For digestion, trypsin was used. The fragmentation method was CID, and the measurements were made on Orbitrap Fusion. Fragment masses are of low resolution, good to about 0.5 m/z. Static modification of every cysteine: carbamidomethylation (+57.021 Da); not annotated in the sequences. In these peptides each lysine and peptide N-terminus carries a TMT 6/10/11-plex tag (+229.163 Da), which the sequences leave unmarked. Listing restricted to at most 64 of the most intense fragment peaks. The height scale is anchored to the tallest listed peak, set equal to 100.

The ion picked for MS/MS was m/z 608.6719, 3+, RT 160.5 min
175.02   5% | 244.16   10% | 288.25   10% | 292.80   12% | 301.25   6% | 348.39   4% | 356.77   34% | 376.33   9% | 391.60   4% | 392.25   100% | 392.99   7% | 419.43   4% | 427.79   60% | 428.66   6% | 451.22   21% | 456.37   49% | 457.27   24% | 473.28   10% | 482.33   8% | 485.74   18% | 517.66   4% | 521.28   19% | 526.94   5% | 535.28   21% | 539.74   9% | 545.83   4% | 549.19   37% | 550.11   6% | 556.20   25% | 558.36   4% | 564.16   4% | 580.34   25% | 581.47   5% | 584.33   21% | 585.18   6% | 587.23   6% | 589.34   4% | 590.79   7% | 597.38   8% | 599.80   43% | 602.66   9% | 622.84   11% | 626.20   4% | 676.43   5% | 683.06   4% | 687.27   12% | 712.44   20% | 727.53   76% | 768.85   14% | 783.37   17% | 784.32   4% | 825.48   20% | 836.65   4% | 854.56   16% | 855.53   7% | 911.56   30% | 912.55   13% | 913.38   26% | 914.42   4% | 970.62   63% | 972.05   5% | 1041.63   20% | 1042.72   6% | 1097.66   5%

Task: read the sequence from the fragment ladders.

From precursor m/z 608.6719 and charge 3+, the neutral mass comes to 1822.994 Da.

Here is the y series, read from the C-terminus and starting from water plus a proton (19.018):
y1 175.02: +156.00 = R
y2 288.25: +113.23 = L/I
y3 451.22: +162.97 = Y
y4 580.34: +129.12 = E
y5 727.53: +147.19 = F
y6 913.38: +185.85 = W
y7 970.62: +57.24 = G
y8 1041.63: +71.01 = A
Gap from the last y ion to MH+: 782.37 = an open gap

b series, read from the N-terminus, beginning at a proton (1.007):
b? 584.33: +583.32 = an open gap
b? 712.44: +128.11 = Q
b? 783.37: +70.93 = A
b? 854.56: +71.19 = A
b? 911.56: +57.00 = G
b? 1097.66: +186.10 = W

These steps get as far as <583.32>QAAGWFEYLR, leaving the gaps open. Mass does not tell L from I, so L stands for either.

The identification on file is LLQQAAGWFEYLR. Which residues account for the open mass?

583.32 = (+229.16)-LLQ (calculated 583.390)
Calculated mass 1822.993 Da; observed 1822.994 Da.

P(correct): 99%
Annotation: y1 (175.02) | y2 (288.25) | y3 (451.22) | y4 (580.34) | y5 (727.53) | y6 (913.38) | y7 (970.62) | y7++ (485.74) | y8 (1041.63) | y8++ (521.28) | b3 (584.33) | b3++ (292.80) | b4 (712.44) | b4++ (356.77) | b5 (783.37) | b5++ (392.25) | b6 (854.56) | b6++ (427.79) | b7 (911.56) | b8 (1097.66) | b8++ (549.19) | b9++ (622.84) | b10++ (687.27) | b11++ (768.85) | b12++ (825.48) | b2 or b7++ (456.37) | precursor-H2O+++ (602.66) | y4 iso1 (581.47) | b3 iso1 (585.18) | b5 iso1 (784.32) | b6 iso1 (855.53) | b7 iso1 (912.55) | y6 iso1 (914.42) | y8 iso1 (1042.72)